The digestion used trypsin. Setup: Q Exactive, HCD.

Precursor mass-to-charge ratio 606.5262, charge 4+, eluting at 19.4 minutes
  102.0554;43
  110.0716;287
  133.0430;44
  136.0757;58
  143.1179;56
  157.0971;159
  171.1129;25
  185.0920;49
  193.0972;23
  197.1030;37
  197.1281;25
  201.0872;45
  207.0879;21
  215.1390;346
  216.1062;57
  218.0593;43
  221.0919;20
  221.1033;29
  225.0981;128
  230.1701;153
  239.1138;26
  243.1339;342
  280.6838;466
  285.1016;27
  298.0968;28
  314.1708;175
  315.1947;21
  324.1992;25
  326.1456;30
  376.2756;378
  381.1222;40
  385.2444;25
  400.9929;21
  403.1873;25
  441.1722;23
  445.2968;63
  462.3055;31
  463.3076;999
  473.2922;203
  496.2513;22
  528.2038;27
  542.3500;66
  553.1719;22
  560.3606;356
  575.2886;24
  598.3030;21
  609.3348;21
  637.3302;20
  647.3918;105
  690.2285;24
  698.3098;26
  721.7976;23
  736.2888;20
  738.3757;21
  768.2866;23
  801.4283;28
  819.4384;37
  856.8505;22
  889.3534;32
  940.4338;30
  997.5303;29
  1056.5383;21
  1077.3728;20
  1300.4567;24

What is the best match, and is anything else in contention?
LEAVSHTSDM[Oxidation]HC[Carbamidomethyl]GYGDSPSK[TMT6plex]
Reliability: 90%
Next best: LEAVSHTSDMH[Oxidation]C[Carbamidomethyl]GYGDSPSK[TMT6plex], 10%

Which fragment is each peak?
immonium E 102.0554 | immonium H 110.0716 | immonium C(cam) 133.0430 | immonium Y 136.0757 | int(AV-CO) 143.1179 | int(SP-CO) 157.0971 | int(AV) 171.1129 | int(SP) 185.0920 | int(GY-CO) 193.0972 | int(SH-CO) 197.1030 | int(EA) 201.0872 | int(SH-H2O) 207.0879 | a2 215.1390 | int(C[Carbamidomethyl]G) 218.0593 | int(GY) 221.0919 | int(HT-H2O) 221.1033 | int(SH) 225.0981 | intact tag 230.1701 | int(HT) 239.1138 | b2 243.1339 | y3++ 280.6838 | int(M[Oxidation]H) 285.1016 | int(HC[Carbamidomethyl]) 298.0968 | b3 314.1708 | y4-H2O++ 315.1947 | y4++ 324.1992 | int(SHT) 326.1456 | y1 376.2756 | int(C[Carbamidomethyl]GY) 381.1222 | int(HTSD) 441.1722 | y2-H2O 445.2968 | y2 463.3076 | y3-H2O 542.3500 | y3 560.3606 | a6 609.3348 | b6 637.3302 | y4 647.3918 | b7 738.3757 | y6-H2O 801.4283 | y6 819.4384 | b9 940.4338

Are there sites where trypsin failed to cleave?
None present.

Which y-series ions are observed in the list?
y1, y2, y3, y4 and y6.